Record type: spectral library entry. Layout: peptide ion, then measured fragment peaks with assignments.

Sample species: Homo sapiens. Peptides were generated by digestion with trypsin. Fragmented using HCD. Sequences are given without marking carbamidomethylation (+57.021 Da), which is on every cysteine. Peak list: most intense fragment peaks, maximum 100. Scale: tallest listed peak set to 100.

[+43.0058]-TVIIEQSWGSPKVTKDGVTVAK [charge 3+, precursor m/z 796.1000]
<pre>
101.07 Th / 24.39 Q immonium
102.06 Th / 14.25 E immonium
104.05 Th / 10.83
110.07 Th / 30.17
115.09 Th / 9.45
120.08 Th / 52.10
127.09 Th / 7.24
129.10 Th / 52.80 y1-18
130.07 Th / 19.40
130.09 Th / 9.78 y1-17
135.12 Th / 39.90
136.08 Th / 34.40
136.11 Th / 7.77
143.12 Th / 16.25
145.06 Th / 12.96 b1
147.11 Th / 18.47 y1
153.13 Th / 20.77
157.10 Th / 7.62
159.09 Th / 23.73 W immonium
169.13 Th / 8.79
171.11 Th / 10.24
173.13 Th / 21.28
175.12 Th / 28.81
177.10 Th / 7.14
183.11 Th / 7.27
185.13 Th / 7.71
185.16 Th / 10.96
187.14 Th / 77.08
197.13 Th / 9.82
199.11 Th / 8.02
199.18 Th / 15.85
200.14 Th / 7.98 y2-18
201.12 Th / 32.32 y2-17
213.16 Th / 11.44
215.14 Th / 48.64
216.10 Th / 6.91
218.15 Th / 12.15 y2
224.17 Th / 9.37
226.12 Th / 100.00 b2-18
227.18 Th / 10.73
228.13 Th / 10.56
233.16 Th / 7.54
242.15 Th / 7.66
243.13 Th / 12.42
244.13 Th / 36.68 b2
250.19 Th / 6.99
258.11 Th / 7.18
267.12 Th / 10.16
270.14 Th / 26.99
286.14 Th / 9.90
286.18 Th / 29.38
288.16 Th / 12.97
305.18 Th / 7.98
329.22 Th / 11.48 a3
339.17 Th / 8.39
357.18 Th / 12.63
357.21 Th / 51.27 b3
371.19 Th / 10.24 internal-IEQ
406.23 Th / 13.51
431.22 Th / 7.21
446.24 Th / 6.85
470.31 Th / 8.67
501.27 Th / 11.80
535.27 Th / 10.16
574.36 Th / 8.86 y6
601.82 Th / 30.02
621.88 Th / 7.35 y12(2+)
645.33 Th / 7.14
693.91 Th / 7.78 y14(2+)
777.43 Th / 8.44
786.94 Th / 11.10 y15(2+)
787.94 Th / 6.89
790.41 Th / 7.78
791.42 Th / 9.51
794.44 Th / 45.92
830.46 Th / 18.91 y16(2+)
864.38 Th / 10.39
875.41 Th / 7.49
885.48 Th / 6.85 y17-18(2+)
885.98 Th / 9.83 y17-17(2+)
894.49 Th / 15.45 y17(2+)
907.41 Th / 7.20
941.47 Th / 7.48
946.44 Th / 9.43
950.00 Th / 9.10 y18-18(2+)
959.01 Th / 43.58 y18(2+)
977.48 Th / 8.42
1006.54 Th / 7.25 y19-18(2+)
1015.55 Th / 46.89 y19(2+)
1027.53 Th / 7.02
1072.09 Th / 22.72 y20(2+)
1088.51 Th / 7.30
1093.51 Th / 7.23
1103.55 Th / 58.50
1202.63 Th / 31.42
1204.58 Th / 8.18
1208.54 Th / 12.47
1242.75 Th / 8.11 y12
1373.63 Th / 9.08
1378.64 Th / 12.00
</pre>
Estimated probability: 99%

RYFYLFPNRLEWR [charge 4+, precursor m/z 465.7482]
<pre>
103.05 Th / 3.46
110.07 Th / 1.44
112.09 Th / 1.11 R-17 immonium
119.05 Th / 3.78
120.08 Th / 80.08 F immonium
123.12 Th / 3.30
129.10 Th / 4.36
130.07 Th / 1.17
136.08 Th / 32.64 Y immonium
140.14 Th / 3.88
143.09 Th / 5.33
143.12 Th / 1.19
173.13 Th / 1.61
175.12 Th / 7.42 y1
186.12 Th / 1.04
199.18 Th / 1.18
202.11 Th / 1.23
223.06 Th / 2.96
233.16 Th / 3.36
239.13 Th / 1.23
249.11 Th / 2.86
273.16 Th / 7.00
320.17 Th / 3.34 b2
324.18 Th / 8.42 y7(3+)
334.69 Th / 5.28
355.07 Th / 29.03
357.07 Th / 6.09
360.03 Th / 4.43
361.03 Th / 10.02
361.20 Th / 18.02 y2
362.03 Th / 14.09
363.03 Th / 5.40
373.08 Th / 3.98
374.08 Th / 4.32
375.08 Th / 1.14
398.88 Th / 1.06
399.13 Th / 4.38
399.38 Th / 1.78
430.09 Th / 1.35
431.08 Th / 3.38
432.09 Th / 23.68
433.08 Th / 10.64
437.24 Th / 5.04 y6(2+)
439.24 Th / 5.44 a3
447.74 Th / 1.07
448.12 Th / 6.12
449.12 Th / 4.56
450.10 Th / 1.31
456.25 Th / 1.26
457.80 Th / 1.07
477.25 Th / 6.59 y7-17(2+)
485.13 Th / 1.45
485.76 Th / 100.00 y7(2+)
489.77 Th / 1.06
517.62 Th / 1.07
547.30 Th / 1.28
550.79 Th / 2.81 y8-17(2+)
559.30 Th / 40.92 y8(2+)
582.33 Th / 2.77
602.31 Th / 9.95 a4
610.33 Th / 8.83 internal-PNRLE
615.84 Th / 15.37 y9(2+)
630.30 Th / 39.48 b4
715.39 Th / 15.27 a5
743.39 Th / 37.82 b5
757.40 Th / 4.23
796.40 Th / 1.35
856.44 Th / 1.55 y6-17
870.49 Th / 1.51
891.46 Th / 1.15
1181.49 Th / 1.03
</pre>
Estimated probability: 99%

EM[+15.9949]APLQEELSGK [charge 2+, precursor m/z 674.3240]
<pre>
101.07 Th / 9.59 Q immonium
102.05 Th / 15.44 a1
105.76 Th / 6.29
109.50 Th / 5.39
110.07 Th / 14.71
116.46 Th / 4.94
120.08 Th / 12.54
120.71 Th / 6.18
123.72 Th / 6.01
127.14 Th / 5.77
129.10 Th / 31.91 y1-18
130.09 Th / 18.09 y1-17
136.08 Th / 17.19
147.11 Th / 46.67 y1
155.08 Th / 10.78
164.03 Th / 6.60
167.08 Th / 11.09
173.09 Th / 6.56
173.13 Th / 13.11
178.05 Th / 6.05
179.47 Th / 5.85
181.22 Th / 5.78
183.15 Th / 9.79
185.09 Th / 12.68
195.08 Th / 11.52
196.06 Th / 32.77
197.13 Th / 17.72
199.98 Th / 5.51
204.13 Th / 18.50 y2
215.14 Th / 57.72
215.70 Th / 5.95
225.12 Th / 17.65
234.15 Th / 6.84
243.13 Th / 20.81
243.48 Th / 6.63
244.17 Th / 17.68
246.18 Th / 6.55
259.08 Th / 56.36 b2-18
268.13 Th / 6.36
276.16 Th / 9.13
277.09 Th / 49.09 b2
291.17 Th / 15.45 y3
330.11 Th / 21.85 b3-18
333.17 Th / 7.45
348.12 Th / 18.74 b3
385.21 Th / 7.67
404.09 Th / 6.40
404.25 Th / 6.80 y4
405.21 Th / 18.28
414.28 Th / 7.66
430.22 Th / 10.99
432.21 Th / 10.32
456.83 Th / 6.05
483.39 Th / 6.19
492.26 Th / 7.44 y9-17(2+)
498.75 Th / 17.47
500.77 Th / 56.51 y9(2+)
515.30 Th / 6.13
518.30 Th / 15.94
531.84 Th / 5.76
533.30 Th / 10.02 y5
536.29 Th / 19.90 y10(2+)
576.60 Th / 6.21
662.35 Th / 18.95 y6
664.34 Th / 10.70
665.35 Th / 12.93
756.42 Th / 14.91
757.41 Th / 11.06
773.39 Th / 10.91
790.40 Th / 25.21 y7
797.39 Th / 12.42
818.36 Th / 6.85
898.42 Th / 30.68
899.46 Th / 16.51
902.51 Th / 12.00
903.50 Th / 20.82
913.42 Th / 7.64
928.41 Th / 10.51
939.57 Th / 7.27
973.56 Th / 11.38
991.15 Th / 10.36
991.53 Th / 13.35
1000.53 Th / 100.00 y9
1023.60 Th / 17.67
1024.59 Th / 13.17
1059.60 Th / 9.46
1071.56 Th / 59.03 y10
1072.14 Th / 7.04
1103.63 Th / 10.32
1104.60 Th / 26.69
1196.91 Th / 7.22
</pre>
Estimated probability: 99%

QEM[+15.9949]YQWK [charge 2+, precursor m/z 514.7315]
<pre>
129.07 Th / 7.49
129.10 Th / 45.80 y1-18
130.07 Th / 8.80
130.09 Th / 42.21 y1-17
132.08 Th / 6.54
136.08 Th / 23.82 Y immonium
147.11 Th / 41.60 y1
159.09 Th / 43.60 W immonium
166.05 Th / 4.72
167.08 Th / 9.37
170.06 Th / 14.73
174.07 Th / 19.67
181.10 Th / 4.45
185.09 Th / 4.35
187.09 Th / 4.45
195.08 Th / 22.18
212.10 Th / 39.18
213.09 Th / 14.61
219.11 Th / 6.49
223.07 Th / 5.23
230.12 Th / 7.26 a2
240.10 Th / 43.87 b2-18
241.08 Th / 16.03 b2-17
247.11 Th / 3.88
258.11 Th / 3.89 b2
259.08 Th / 7.20 internal-EM[+15.9949]-18
269.14 Th / 5.79
270.16 Th / 8.12
275.10 Th / 3.38
277.09 Th / 11.25 internal-EM[+15.9949]
278.12 Th / 9.42
283.11 Th / 4.71 internal-M[+15.9949]Y-28
288.17 Th / 17.58
292.13 Th / 19.31 internal-YQ
296.13 Th / 5.70
297.14 Th / 12.03
298.16 Th / 21.07
306.11 Th / 8.86
311.11 Th / 4.86 internal-M[+15.9949]Y
315.15 Th / 5.18 internal-QW
315.18 Th / 7.89 y2-18
316.17 Th / 16.75 y2-17
323.14 Th / 13.82
324.12 Th / 19.93
330.16 Th / 2.10
331.14 Th / 1.94
333.19 Th / 81.10 y2
341.15 Th / 9.44 b3-64
348.17 Th / 16.44
354.18 Th / 3.54
370.11 Th / 19.08
371.15 Th / 6.02
372.12 Th / 1.87
375.17 Th / 9.06
387.14 Th / 14.90 b3-18
387.20 Th / 4.49
388.12 Th / 100.00 b3-17
432.19 Th / 4.73
439.17 Th / 10.61 internal-M[+15.9949]YQ
441.18 Th / 4.29
443.18 Th / 2.77
443.24 Th / 22.75 y3-18
444.23 Th / 36.04 y3-17
458.21 Th / 10.74
459.19 Th / 15.00
461.19 Th / 1.80
461.25 Th / 10.15 y3
473.73 Th / 10.27
478.21 Th / 1.97 internal-YQW
486.20 Th / 13.05
503.23 Th / 8.80
504.21 Th / 12.68 b4-64
505.73 Th / 4.78 parent-18(2+)
506.21 Th / 4.79
522.20 Th / 4.94
523.19 Th / 4.43
534.20 Th / 3.74
550.20 Th / 13.64 b4-18
567.22 Th / 10.14
586.26 Th / 6.42
589.28 Th / 8.25
590.28 Th / 1.93
597.24 Th / 3.92
614.26 Th / 43.63
615.25 Th / 26.25
624.32 Th / 30.18 y4
634.30 Th / 6.65
639.29 Th / 1.97
662.27 Th / 5.95
678.26 Th / 23.46 b5-18
707.35 Th / 22.14 y5-64
756.34 Th / 4.92
771.35 Th / 10.61 y5
772.35 Th / 12.43
783.31 Th / 1.86
800.35 Th / 6.39
802.33 Th / 4.83
818.36 Th / 6.17
836.36 Th / 3.85
864.34 Th / 3.56 b6-18
</pre>
Estimated probability: 99%